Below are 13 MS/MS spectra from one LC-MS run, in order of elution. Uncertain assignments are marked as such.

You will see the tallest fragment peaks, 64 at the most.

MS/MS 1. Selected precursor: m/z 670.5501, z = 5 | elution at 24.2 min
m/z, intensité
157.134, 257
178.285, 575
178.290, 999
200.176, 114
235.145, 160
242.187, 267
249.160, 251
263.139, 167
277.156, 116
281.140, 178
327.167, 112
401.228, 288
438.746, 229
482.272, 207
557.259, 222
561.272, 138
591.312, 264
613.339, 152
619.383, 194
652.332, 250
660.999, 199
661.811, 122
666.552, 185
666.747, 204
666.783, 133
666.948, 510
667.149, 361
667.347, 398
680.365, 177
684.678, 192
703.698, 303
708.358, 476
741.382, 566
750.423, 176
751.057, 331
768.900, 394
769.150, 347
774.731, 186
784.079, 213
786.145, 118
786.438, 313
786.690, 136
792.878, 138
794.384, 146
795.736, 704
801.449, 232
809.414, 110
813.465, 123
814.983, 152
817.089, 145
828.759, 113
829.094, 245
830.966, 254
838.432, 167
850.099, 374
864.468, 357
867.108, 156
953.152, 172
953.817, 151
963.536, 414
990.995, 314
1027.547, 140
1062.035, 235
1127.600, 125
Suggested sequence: KLYTLMNVYVAAPDHPIHQEPEPLSEVTR as its M+1 isotope (0.90)
Marked peaks: 591.312 = y5; 801.449 = y7; 401.228 = y7^2+; 1027.547 = y9; 990.995 = y17^2+; 660.999 = y17^3+; 684.678 = y18^3+; 1062.035 = y19^2+; 708.358 = y19^3+; 741.382 = y20^3+; 795.736 = y21^3+; 828.759 = y22^3+; 242.187 = b2; 619.383 = b5; 750.423 = b6; 864.468 = b7; 963.536 = b8; 482.272 = b8^2+; 613.339 = b10^2+; 666.747 = precursor-18^5+; 666.948 = precursor-17^5+; 667.149 = precursor-17^5+ isotope; 667.347 = precursor-17^5+ 2nd isotope; 829.094 = y22^3+ isotope

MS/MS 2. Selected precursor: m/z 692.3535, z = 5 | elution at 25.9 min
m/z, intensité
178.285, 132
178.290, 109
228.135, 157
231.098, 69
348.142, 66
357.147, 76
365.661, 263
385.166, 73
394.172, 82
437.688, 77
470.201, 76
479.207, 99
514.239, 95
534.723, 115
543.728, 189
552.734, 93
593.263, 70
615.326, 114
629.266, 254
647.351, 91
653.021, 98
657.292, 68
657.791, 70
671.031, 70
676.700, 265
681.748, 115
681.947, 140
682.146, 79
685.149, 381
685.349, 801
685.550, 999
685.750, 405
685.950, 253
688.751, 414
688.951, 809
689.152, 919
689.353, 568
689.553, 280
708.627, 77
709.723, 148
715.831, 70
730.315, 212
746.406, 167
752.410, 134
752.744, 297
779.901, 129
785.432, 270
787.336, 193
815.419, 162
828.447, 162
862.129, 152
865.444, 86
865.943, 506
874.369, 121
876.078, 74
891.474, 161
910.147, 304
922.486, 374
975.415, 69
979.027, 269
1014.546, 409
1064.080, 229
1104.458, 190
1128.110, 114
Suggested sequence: GRDANDTGSTEVQVALLTAQINHLQGHFAEHK (0.90)
Marked peaks: 779.901 = y13^2+; 815.419 = y14^2+; 865.943 = y15^2+; 922.486 = y16^2+; 615.326 = y16^3+; 979.027 = y17^2+; 653.021 = y17^3+; 1014.546 = y18^2+; 676.700 = y18^3+; 1064.080 = y19^2+; 709.723 = y19^3+; 1128.110 = y20^2+; 752.410 = y20^3+; 785.432 = y21^3+; 828.447 = y22^3+; 862.129 = y23^3+; 910.147 = y25^3+; 514.239 = b5; 629.266 = b6; 730.315 = b7; 365.661 = b7^2+; 787.336 = b8; 394.172 = b8^2+; 874.369 = b9; 437.688 = b9^2+; 975.415 = b10; 1104.458 = b11; 552.734 = b11^2+; 715.831 = b14^2+; 357.147 = b7-17^2+; 385.166 = b8-18^2+; 479.207 = b10-18^2+; 543.728 = b11-18^2+; 593.263 = b12-18^2+; 657.292 = b13-18^2+; 688.751 = precursor-18^5+; 688.951 = precursor-17^5+; 228.135 = int VQ; 231.098 = int TE; 657.791 = b13-18^2+ isotope; 689.152 = precursor-17^5+ isotope; 689.353 = precursor-17^5+ 2nd isotope; 689.553 = precursor-17^5+ 3rd isotope; 752.744 = y20^3+ isotope

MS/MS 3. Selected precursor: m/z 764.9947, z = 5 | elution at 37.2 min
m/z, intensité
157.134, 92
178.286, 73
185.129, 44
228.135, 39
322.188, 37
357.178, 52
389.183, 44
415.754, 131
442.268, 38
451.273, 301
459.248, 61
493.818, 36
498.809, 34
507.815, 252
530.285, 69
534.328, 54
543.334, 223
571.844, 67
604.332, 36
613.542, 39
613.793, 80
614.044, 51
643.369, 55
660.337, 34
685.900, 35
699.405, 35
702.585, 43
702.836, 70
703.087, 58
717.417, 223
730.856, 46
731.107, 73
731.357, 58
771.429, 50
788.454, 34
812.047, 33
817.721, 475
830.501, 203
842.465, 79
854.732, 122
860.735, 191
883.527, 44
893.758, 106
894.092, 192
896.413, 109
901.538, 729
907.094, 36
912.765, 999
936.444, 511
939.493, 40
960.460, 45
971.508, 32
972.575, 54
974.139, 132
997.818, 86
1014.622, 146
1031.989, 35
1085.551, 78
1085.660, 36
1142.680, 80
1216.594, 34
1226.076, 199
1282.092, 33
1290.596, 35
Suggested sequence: KTSSLSILAIAGVEPYQE(me)KPGEEYMNEAQLAHFR (0.85)
Marked peaks: 322.188 = y2; 459.248 = y3; 530.285 = y4; 643.369 = y5; 771.429 = y6; 842.465 = y7; 971.508 = y8; 1085.551 = y9; 1216.594 = y10; 896.413 = y15^2+; 960.460 = y16^2+; 1031.989 = y17^2+; 1226.076 = y20^2+; 817.721 = y20^3+; 1290.596 = y21^2+; 860.735 = y21^3+; 893.758 = y22^3+; 912.765 = y23^3+; 936.444 = y24^3+; 974.139 = y25^3+; 997.818 = y26^3+; 604.332 = b6; 717.417 = b7; 830.501 = b8; 415.754 = b8^2+; 901.538 = b9; 451.273 = b9^2+; 1014.622 = b10; 507.815 = b10^2+; 1085.660 = b11; 543.334 = b11^2+; 1142.680 = b12; 571.844 = b12^2+; 685.900 = b14^2+; 1282.092 = y21-17^2+; 699.405 = b7-18; 883.527 = b9-18; 442.268 = b9-18^2+; 498.809 = b10-18^2+; 534.328 = b11-18^2+; 157.134 = int LA-28; 185.129 = int LA; 228.135 = int AGV; 357.178 = int AGVE; 389.183 = int PYQ; 660.337 = int PYQE(me)K; 894.092 = y22^3+ isotope

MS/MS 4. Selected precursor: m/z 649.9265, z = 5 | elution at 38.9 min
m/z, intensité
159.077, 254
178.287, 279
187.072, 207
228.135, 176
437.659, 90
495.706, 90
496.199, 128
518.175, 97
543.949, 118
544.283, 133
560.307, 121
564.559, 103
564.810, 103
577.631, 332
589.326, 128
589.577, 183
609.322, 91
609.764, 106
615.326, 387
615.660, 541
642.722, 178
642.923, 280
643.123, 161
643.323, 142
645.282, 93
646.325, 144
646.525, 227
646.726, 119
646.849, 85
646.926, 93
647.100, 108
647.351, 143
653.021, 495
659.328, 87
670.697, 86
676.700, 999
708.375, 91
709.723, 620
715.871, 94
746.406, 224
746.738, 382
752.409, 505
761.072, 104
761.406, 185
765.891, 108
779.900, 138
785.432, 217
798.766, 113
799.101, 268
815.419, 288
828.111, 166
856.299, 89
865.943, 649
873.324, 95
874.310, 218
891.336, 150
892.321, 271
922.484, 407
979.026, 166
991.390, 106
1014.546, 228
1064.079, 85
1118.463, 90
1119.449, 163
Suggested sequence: DAN(deam)DTGSTEVQVALLTAQINHLQGHFAEHK (0.80)
Marked peaks: 659.328 = y11^2+; 715.871 = y12^2+; 779.900 = y13^2+; 815.419 = y14^2+; 543.949 = y14^3+; 865.943 = y15^2+; 577.631 = y15^3+; 922.484 = y16^2+; 615.326 = y16^3+; 979.026 = y17^2+; 653.021 = y17^3+; 1014.546 = y18^2+; 676.700 = y18^3+; 1064.079 = y19^2+; 709.723 = y19^3+; 752.409 = y20^3+; 785.432 = y21^3+; 187.072 = b2; 518.175 = b5; 892.321 = b9; 991.390 = b10; 1119.449 = b11; 874.310 = b9-18; 159.077 = a2; 646.325 = precursor-18^5+; 646.525 = precursor-17^5+; 228.135 = int VQ; 544.283 = y14^3+ isotope; 615.660 = y16^3+ isotope; 646.726 = precursor-17^5+ isotope; 646.926 = precursor-17^5+ 2nd isotope

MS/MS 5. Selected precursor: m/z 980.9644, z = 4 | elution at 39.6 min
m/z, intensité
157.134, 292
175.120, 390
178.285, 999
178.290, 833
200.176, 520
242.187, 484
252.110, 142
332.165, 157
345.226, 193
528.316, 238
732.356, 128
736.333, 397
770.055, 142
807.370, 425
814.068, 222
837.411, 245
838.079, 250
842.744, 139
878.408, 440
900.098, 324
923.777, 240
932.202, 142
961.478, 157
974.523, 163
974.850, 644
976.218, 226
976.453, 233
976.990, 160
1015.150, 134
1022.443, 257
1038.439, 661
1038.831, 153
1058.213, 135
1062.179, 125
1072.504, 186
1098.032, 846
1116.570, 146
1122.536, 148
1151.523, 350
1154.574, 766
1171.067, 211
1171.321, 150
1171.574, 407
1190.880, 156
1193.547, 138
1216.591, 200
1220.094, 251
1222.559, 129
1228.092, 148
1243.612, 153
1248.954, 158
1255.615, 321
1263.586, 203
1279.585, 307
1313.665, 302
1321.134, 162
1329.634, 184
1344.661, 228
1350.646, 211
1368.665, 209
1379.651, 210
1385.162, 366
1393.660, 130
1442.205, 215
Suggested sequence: AMQQILSQPHRPTAVFC(cam)GGDIMAMGALC(cam)AADEM(ox)GLR as its M+1 isotope (0.90)
Marked peaks: 175.120 = y1; 345.226 = y3; 736.333 = y6; 807.370 = y7; 878.408 = y8; 1038.439 = y9; 1151.523 = y10; 1222.559 = y11; 1279.585 = y12; 1098.032 = b20^2+; 732.356 = b20^3+; 1154.574 = b21^2+; 770.055 = b21^3+; 1220.094 = b22^2+; 1255.615 = b23^2+; 837.411 = b23^3+; 1321.134 = b24^2+; 900.098 = b25^3+; 1385.162 = b26^2+; 923.777 = b26^3+; 961.478 = b27^3+; 1062.179 = b30^3+; 1116.570 = b10-18; 976.218 = precursor-18^4+; 976.453 = precursor-17^4+

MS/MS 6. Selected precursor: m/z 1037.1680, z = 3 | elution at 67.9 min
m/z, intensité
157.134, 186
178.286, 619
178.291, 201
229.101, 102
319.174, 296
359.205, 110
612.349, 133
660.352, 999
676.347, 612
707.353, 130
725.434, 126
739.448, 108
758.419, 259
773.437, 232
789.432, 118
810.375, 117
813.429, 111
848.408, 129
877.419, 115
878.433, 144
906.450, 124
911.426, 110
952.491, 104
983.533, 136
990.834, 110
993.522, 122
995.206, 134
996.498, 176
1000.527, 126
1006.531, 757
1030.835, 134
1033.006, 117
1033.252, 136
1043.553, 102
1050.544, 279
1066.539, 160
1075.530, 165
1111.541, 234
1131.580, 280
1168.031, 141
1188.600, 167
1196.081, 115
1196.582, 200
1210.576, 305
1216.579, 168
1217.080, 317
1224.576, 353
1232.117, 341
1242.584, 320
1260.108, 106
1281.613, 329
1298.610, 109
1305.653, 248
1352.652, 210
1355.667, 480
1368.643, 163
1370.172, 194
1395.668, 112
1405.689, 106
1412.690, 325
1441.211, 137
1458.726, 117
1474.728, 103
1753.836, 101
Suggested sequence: HSTGGVGDVTSLMLGPM(ox)VAAC(cam)GGYIPMISGR as its M+2 isotope (0.90)
Marked peaks: 319.174 = y3; 660.352 = y6; 773.437 = y7; 993.522 = y9; 1050.544 = y10; 1210.576 = y11; 1281.613 = y12; 1352.652 = y13; 848.408 = y16^2+; 810.375 = b9; 911.426 = b10; 1111.541 = b12; 1242.584 = b13; 1355.667 = b14; 1412.690 = b15; 878.433 = b18^2+; 1168.031 = b24^2+; 1224.576 = b25^2+; 1030.835 = precursor-17^3+

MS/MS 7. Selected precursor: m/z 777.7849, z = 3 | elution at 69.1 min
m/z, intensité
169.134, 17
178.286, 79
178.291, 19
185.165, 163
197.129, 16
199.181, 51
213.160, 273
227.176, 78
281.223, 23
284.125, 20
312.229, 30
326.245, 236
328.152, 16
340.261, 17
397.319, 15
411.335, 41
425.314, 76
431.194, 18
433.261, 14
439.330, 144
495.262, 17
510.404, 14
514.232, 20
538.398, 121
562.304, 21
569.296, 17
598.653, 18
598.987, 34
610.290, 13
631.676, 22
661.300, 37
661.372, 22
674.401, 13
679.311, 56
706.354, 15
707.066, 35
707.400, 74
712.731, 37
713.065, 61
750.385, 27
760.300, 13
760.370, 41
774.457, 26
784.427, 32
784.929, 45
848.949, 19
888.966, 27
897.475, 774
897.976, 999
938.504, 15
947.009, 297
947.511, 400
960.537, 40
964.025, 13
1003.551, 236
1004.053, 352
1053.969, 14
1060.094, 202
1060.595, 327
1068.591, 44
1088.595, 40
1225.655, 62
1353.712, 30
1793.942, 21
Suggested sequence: VLIIVPETLQHQWLVEMLR(me) (0.45) or VLIIVPETLQHQWLVE(me)MLR (0.40)
Marked peaks (top candidate): 433.261 = y3; 562.304 = y4; 661.372 = y5; 774.457 = y6; 960.537 = y7; 1088.595 = y8; 1225.655 = y9; 1353.712 = y10; 784.427 = y12^2+; 848.949 = y13^2+; 1793.942 = y14; 897.475 = y14^2+; 947.009 = y15^2+; 1003.551 = y16^2+; 1060.094 = y17^2+; 707.066 = y17^3+; 213.160 = b2; 326.245 = b3; 439.330 = b4; 538.398 = b5; 888.966 = y14-17^2+; 938.504 = y15-17^2+; 185.165 = a2; 411.335 = a4; 510.404 = a5; 169.134 = int VP-28; 197.129 = int VP; 199.181 = int LI-28; 227.176 = int LI; 328.152 = int PET; 340.261 = int LII; 569.296 = int PETLQ; 706.354 = int PETLQH; 707.400 = y17^3+ isotope; 784.929 = y12^2+ isotope; 897.976 = y14^2+ isotope; 947.511 = y15^2+ isotope; 1004.053 = y16^2+ isotope; 1060.595 = y17^2+ isotope

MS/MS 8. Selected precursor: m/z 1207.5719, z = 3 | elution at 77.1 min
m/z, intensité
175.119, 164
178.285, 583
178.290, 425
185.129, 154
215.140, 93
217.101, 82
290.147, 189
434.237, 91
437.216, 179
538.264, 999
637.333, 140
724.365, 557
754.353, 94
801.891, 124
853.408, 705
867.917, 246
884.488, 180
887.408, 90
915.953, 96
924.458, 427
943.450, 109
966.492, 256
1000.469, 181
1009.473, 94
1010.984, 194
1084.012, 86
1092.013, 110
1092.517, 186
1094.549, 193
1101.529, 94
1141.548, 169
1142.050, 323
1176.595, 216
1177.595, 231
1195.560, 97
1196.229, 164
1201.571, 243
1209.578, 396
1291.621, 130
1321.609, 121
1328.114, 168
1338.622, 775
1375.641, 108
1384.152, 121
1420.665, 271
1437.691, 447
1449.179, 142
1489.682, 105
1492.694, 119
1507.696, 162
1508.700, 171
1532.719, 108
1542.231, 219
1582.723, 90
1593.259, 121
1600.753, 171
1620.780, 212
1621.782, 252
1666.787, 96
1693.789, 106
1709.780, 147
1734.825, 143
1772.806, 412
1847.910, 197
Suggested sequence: EITLEAARYEDESLNLGDYVEDQIESVTFDR as its M+1 isotope (0.90)
Marked peaks: 175.119 = y1; 290.147 = y2; 437.216 = y3; 538.264 = y4; 637.333 = y5; 724.365 = y6; 853.408 = y7; 966.492 = y8; 1094.549 = y9; 1209.578 = y10; 1338.622 = y11; 1437.691 = y12; 1600.753 = y13; 1772.806 = y15; 943.450 = y16^2+; 1000.469 = y17^2+; 884.488 = b8; 1176.595 = b10; 1291.621 = b11; 1420.665 = b12; 1507.696 = b13; 754.353 = b13^2+; 1620.780 = b14; 1734.825 = b15; 867.917 = b15^2+; 1847.910 = b16; 924.458 = b16^2+; 1092.013 = b19^2+; 1141.548 = b20^2+; 1384.152 = b24^2+; 1508.700 = y26-18^2+; 434.237 = b8-17^2+; 1489.682 = b13-18; 801.891 = b14-18^2+; 915.953 = b16-17^2+; 1375.641 = b24-17^2+; 1532.719 = b27-18^2+; 215.140 = a2; 1201.571 = precursor-17^3+; 1092.517 = b19^2+ isotope; 1142.050 = b20^2+ isotope; 1177.595 = b10 isotope; 1621.782 = b14 isotope

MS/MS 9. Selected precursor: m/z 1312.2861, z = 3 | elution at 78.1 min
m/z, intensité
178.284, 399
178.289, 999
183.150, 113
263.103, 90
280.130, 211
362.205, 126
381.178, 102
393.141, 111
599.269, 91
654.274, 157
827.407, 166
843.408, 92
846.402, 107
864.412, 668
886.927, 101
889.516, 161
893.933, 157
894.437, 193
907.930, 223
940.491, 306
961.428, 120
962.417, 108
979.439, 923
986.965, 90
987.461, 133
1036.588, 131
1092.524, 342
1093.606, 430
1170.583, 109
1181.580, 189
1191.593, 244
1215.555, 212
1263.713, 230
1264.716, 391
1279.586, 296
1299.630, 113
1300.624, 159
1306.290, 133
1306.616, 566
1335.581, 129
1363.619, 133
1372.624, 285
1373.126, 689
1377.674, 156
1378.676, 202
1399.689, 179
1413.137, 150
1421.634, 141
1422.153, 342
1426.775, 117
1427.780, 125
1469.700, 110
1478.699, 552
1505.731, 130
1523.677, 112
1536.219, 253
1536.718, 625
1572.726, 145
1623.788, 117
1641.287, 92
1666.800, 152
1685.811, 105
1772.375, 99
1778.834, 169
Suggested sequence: SYPQHTIITEESGELEGTDQDVQWVIDPLDGTTNF (0.99)
Marked peaks: 280.130 = y2; 381.178 = y3; 654.274 = y6; 864.412 = y8; 979.439 = y9; 1092.524 = y10; 1191.593 = y11; 1377.674 = y12; 1505.731 = y13; 827.407 = b7; 940.491 = b8; 1170.583 = b10; 1299.630 = b11; 1572.726 = b14; 1685.811 = b15; 843.408 = b15^2+; 907.930 = b16^2+; 986.965 = b18^2+; 1215.555 = b22^2+; 1279.586 = b23^2+; 1372.624 = b24^2+; 1422.153 = b25^2+; 1478.699 = b26^2+; 1536.219 = b27^2+; 1641.287 = b29^2+; 263.103 = y2-17; 846.402 = y8-18; 961.428 = y9-18; 962.417 = y9-17; 1363.619 = b24-18^2+; 1469.700 = b26-18^2+; 1306.616 = precursor-17^3+; 987.461 = b18^2+ isotope; 1300.624 = b11 isotope; 1373.126 = b24^2+ isotope; 1378.676 = y12 isotope; 1536.718 = b27^2+ isotope

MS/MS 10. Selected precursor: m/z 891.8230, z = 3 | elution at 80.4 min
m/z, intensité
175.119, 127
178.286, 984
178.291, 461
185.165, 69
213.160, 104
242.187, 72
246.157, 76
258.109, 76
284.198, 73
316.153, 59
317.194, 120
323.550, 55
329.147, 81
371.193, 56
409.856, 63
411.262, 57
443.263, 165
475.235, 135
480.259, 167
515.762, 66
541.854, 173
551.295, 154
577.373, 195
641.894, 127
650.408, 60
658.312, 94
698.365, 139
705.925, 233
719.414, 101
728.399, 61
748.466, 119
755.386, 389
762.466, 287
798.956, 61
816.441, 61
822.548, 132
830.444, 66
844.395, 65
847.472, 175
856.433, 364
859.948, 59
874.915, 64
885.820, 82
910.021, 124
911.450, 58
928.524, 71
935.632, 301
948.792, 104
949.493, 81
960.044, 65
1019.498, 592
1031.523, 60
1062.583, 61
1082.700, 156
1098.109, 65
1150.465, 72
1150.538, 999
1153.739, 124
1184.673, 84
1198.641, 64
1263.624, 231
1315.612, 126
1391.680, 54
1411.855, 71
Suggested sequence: unassigned

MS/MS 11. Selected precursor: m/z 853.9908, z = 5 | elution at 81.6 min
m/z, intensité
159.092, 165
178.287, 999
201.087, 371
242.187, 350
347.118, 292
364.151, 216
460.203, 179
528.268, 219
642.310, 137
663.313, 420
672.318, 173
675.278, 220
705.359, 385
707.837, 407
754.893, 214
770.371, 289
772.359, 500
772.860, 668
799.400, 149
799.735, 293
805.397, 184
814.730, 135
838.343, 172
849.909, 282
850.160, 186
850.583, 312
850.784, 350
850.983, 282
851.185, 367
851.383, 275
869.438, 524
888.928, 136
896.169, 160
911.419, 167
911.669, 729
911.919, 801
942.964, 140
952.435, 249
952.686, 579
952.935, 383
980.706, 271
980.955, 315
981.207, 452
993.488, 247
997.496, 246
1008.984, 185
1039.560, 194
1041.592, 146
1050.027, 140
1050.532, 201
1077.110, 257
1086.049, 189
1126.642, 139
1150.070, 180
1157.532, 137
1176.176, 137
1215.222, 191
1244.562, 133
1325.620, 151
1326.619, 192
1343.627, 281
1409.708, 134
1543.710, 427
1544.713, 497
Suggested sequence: WC(cam)IYPM(ox)YDFTHC(cam)ISDALEGITHSLC(cam)TLEFQDNRR as its M+1 isotope (0.55)
Marked peaks: 888.928 = y14^2+; 347.118 = b2; 460.203 = b3; 1086.049 = y18-18^2+; 159.092 = imm(W)

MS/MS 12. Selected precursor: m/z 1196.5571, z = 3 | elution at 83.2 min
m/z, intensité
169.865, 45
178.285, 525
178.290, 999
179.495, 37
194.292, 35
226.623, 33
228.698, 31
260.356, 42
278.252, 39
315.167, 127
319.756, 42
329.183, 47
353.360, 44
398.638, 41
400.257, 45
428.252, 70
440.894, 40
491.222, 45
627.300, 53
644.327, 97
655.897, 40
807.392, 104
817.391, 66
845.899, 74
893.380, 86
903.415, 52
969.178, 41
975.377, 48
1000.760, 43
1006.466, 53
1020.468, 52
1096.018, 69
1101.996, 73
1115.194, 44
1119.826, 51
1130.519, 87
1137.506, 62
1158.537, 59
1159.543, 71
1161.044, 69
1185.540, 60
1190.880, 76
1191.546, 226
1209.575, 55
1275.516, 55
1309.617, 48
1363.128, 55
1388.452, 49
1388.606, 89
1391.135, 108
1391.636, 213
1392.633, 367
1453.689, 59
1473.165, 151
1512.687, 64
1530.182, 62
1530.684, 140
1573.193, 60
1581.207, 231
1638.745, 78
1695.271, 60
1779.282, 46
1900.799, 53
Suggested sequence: VTNLTDYGC(cam)FVEIEEGVEGLVHVSEM(ox)DWTN(deam)K (0.20) or VTNLTDYGC(cam)FVEIEEGVEGLVHVSEM(ox)DWTNK as its M+1 isotope (0.10)
Marked peaks (top candidate): 1159.543 = y20^2+; 1391.135 = y24^2+; 1530.182 = y26^2+; 315.167 = b3; 428.252 = b4; 644.327 = b6; 807.392 = b7; 1512.687 = b13; 627.300 = b6-17; 1453.689 = b26-18^2+; 400.257 = a4; 1190.880 = precursor-17^3+; 1391.636 = y24^2+ isotope; 1530.684 = y26^2+ isotope

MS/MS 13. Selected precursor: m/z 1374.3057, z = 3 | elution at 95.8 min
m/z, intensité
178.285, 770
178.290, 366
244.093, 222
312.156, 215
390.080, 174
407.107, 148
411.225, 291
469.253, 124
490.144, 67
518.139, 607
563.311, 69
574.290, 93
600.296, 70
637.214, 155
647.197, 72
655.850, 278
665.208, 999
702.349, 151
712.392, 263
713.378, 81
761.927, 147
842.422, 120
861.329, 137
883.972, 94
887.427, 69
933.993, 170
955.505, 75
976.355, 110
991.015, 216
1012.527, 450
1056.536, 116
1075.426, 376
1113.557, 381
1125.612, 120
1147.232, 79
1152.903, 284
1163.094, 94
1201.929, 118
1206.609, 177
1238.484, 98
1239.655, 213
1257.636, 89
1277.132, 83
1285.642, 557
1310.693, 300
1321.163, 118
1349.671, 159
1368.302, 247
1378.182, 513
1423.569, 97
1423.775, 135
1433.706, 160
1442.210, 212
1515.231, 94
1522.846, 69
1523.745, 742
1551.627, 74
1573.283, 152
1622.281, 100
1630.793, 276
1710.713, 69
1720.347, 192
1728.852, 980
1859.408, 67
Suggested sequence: C(pyrocam)MDQFPVDVYQGGAGTSVNMNTNEVLANIGLELMGHQK (0.70)
Marked peaks: 469.253 = y4; 600.296 = y5; 713.378 = y6; 842.422 = y7; 955.505 = y8; 1012.527 = y9; 1125.612 = y10; 563.311 = y10^2+; 1239.655 = y11; 1310.693 = y12; 655.850 = y12^2+; 1423.775 = y13; 712.392 = y13^2+; 1522.846 = y14; 761.927 = y14^2+; 933.993 = y17^2+; 991.015 = y18^2+; 1056.536 = y19^2+; 1113.557 = y20^2+; 1163.094 = y21^2+; 1206.609 = y22^2+; 1285.642 = y24^2+; 1321.163 = y25^2+; 1349.671 = y26^2+; 1378.182 = y27^2+; 1442.210 = y28^2+; 1523.745 = y29^2+; 1573.283 = y30^2+; 1630.793 = y31^2+; 1728.852 = y33^2+; 390.080 = b3; 518.139 = b4; 665.208 = b5; 861.329 = b7; 976.355 = b8; 1075.426 = b9; 1238.484 = b10; 1423.569 = b12; 1551.627 = b14; 1277.132 = y24-17^2+; 1433.706 = y28-17^2+; 1515.231 = y29-17^2+; 1622.281 = y31-17^2+; 1720.347 = y33-17^2+; 647.197 = b5-18; 490.144 = a4; 637.214 = a5; 1368.302 = precursor-18^3+; 244.093 = int DQ; 312.156 = int PVD; 411.225 = int PVDV; 574.290 = int PVDVY; 702.349 = int PVDVYQ

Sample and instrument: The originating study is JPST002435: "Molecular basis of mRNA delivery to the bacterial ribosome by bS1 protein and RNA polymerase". The specimen is from Escherichia coli. Conditions of this sample: fraction: peptide SEC fraction 6. The digestion used trypsin. Data were collected with HCD fragmentation on Orbitrap Fusion Lumos.